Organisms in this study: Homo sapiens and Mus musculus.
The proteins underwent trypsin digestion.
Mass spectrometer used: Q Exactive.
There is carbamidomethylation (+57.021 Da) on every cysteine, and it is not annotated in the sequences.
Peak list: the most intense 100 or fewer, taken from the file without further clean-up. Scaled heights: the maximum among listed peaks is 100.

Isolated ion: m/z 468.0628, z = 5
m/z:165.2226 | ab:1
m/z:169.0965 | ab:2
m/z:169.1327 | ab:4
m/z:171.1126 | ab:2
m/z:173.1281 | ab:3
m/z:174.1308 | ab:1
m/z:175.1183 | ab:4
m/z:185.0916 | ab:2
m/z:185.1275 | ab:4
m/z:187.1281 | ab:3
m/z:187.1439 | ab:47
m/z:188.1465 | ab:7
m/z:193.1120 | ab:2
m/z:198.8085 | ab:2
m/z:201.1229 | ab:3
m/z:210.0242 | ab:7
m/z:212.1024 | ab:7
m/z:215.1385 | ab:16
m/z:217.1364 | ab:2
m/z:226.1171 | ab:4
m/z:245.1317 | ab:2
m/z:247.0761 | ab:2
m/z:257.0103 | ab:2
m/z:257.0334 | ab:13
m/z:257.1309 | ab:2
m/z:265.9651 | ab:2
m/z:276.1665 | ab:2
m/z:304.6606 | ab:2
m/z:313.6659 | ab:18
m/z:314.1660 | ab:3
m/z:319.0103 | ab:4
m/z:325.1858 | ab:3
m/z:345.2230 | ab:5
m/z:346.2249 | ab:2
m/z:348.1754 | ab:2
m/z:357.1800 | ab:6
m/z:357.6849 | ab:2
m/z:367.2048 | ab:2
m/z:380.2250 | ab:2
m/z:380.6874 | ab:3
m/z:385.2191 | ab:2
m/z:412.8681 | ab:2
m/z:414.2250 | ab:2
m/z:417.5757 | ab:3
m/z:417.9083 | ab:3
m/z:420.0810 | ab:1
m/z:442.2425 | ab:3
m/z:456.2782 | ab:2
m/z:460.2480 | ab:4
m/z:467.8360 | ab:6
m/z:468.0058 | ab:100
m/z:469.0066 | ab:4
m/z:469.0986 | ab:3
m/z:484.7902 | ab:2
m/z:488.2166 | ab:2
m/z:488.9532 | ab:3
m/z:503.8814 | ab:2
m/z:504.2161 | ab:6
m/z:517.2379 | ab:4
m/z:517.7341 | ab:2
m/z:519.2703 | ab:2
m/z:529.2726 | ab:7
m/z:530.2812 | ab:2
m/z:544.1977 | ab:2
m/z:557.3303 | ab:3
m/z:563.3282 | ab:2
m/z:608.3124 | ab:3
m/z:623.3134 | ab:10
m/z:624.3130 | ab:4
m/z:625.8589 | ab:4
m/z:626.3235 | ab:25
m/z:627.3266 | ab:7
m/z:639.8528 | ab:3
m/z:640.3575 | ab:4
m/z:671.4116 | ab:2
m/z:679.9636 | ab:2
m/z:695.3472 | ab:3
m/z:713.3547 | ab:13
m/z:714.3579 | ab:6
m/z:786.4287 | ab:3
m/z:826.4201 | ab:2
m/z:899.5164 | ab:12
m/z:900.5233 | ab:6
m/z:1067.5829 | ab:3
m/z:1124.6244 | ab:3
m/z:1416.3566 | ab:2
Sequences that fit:
1. TILDKVKLDSPAGTALSPSGHTK (confidence 90%)
Modified residues: none; Molecular formula: C102H174N28O34; Calculated mass: 2335.2747 Da; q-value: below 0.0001; Protein match: Pyrroline-5-carboxylate reductase 1, mitochondrial (PYCR1, P32322); Precursor neutral mass: 2335.278 Da
Fragment matches:
385.2191	y(3) +HTK
193.1120	y(3)^2
442.2425	y(4) +G
529.2726	y(5) +S
626.3235	y(6) +P
313.6659	y(6)^2
713.3547	y(7) +S
357.1800	y(7)^2
215.1385	b(2) +TI
557.3303	b(10)^2
367.2048	y(3)-H2O
608.3124	y(6)-H2O
304.6606	y(6)-H2O^2
695.3472	y(7)-H2O
348.1754	y(7)-H2O^2
519.2703	y(11)-H2O^2
187.1439	a(2)
169.0965	int PA
173.1281	int LS-CO
185.0916	int SP
185.1275	int AL
201.1229	int LS
226.1171	int PAG
456.2782	int LDKV
188.1465	a(2) 13C
314.1660	y(6)^2 13C
357.6849	y(7)^2 13C
627.3266	y(6) 13C
714.3579	y(7) 13C